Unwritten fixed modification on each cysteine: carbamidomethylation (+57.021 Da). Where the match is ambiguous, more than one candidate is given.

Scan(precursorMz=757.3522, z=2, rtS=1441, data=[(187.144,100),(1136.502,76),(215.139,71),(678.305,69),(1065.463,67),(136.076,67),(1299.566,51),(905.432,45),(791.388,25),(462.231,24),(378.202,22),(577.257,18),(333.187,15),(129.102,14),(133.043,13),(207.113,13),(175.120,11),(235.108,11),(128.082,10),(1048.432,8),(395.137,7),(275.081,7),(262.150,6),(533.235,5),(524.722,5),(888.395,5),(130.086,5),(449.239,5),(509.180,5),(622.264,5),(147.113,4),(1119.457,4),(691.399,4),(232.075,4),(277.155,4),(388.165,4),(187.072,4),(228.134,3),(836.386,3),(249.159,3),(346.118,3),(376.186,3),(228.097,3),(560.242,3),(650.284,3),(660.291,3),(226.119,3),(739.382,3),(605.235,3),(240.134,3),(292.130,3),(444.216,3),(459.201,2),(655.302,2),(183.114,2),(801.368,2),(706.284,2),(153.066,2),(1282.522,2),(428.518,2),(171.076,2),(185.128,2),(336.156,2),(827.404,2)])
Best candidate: TLYACNITDEASR - confident
Modifications: only the fixed ones | Chemical formula: C62H100N18O24S | Precursor error: +1.3 ppm | Bonds covered: 11 of 12 | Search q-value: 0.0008 | Organism: Pseudoramibacter alactolyticus | Precursor neutral mass: 1512.690 Da | Residues whose order the peaks leave open: T1-L2
Explained peaks: 133.043 is imm. C(cam), 136.076 is imm. Y, 175.120 is y1, 187.144 is a2, 207.113 is YA-CO internal, 215.139 is b2, 228.134 is NI internal, 232.075 is AC internal, 235.108 is YA internal, 249.159 is LY-CO internal, 262.150 is y2, 275.081 is CN internal, 277.155 is LY internal, 333.187 is y3, 346.118 is ACN internal, 378.202 is b3, 388.165 is CNI internal, 395.137 is YAC internal, 444.216 is y4-H2O, 449.239 is b4, 459.201 is ACNI internal, 462.231 is y4, 509.180 is YACN internal, 524.722 is y9-NH3²⁺, 533.235 is y9²⁺, 560.242 is y10-NH3²⁺, 577.257 is y5, 650.284 is y11²⁺, 660.291 is y6-H2O, 678.305 is y6, 706.284 is b6-NH3, 791.388 is y7, 905.432 is y8, 1048.432 is y9-NH3, 1065.463 is y9, 1136.502 is y10, 1299.566 is y11

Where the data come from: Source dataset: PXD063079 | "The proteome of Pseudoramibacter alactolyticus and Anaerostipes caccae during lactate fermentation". The study's record names Anaerostipes caccae and Pseudoramibacter alactolyticus. Sample details: material: cells; time: mid-exponential phase. Digestion: trypsin. Acquisition: HCD on Q Exactive.